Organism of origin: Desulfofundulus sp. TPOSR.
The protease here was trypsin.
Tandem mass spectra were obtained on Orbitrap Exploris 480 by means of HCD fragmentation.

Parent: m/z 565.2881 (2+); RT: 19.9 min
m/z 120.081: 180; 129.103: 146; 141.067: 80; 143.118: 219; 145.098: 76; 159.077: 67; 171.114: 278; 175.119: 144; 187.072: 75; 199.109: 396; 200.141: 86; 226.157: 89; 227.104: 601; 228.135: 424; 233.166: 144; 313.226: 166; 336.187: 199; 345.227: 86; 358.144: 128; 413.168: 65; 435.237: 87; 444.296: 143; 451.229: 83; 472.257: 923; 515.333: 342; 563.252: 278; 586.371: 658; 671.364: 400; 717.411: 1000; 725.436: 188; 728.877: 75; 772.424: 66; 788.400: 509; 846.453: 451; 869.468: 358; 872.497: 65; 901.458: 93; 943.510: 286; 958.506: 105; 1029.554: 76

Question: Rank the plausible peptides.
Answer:
* ADPEMAAVVAR (prob. 99%)

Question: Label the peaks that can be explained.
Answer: y1 (175.119), y3 (345.227), y4 (444.296), y5 (515.333), y6 (586.371), y7 (717.411), y8 (846.453), y9 (943.510), y9(2+) (472.257), b2 (187.072), b4 (413.168), a2 (159.077), int. AV-CO (143.118), int. AV (171.114), int. PE-CO (199.109), int. PE (227.104), int. PEM (358.144)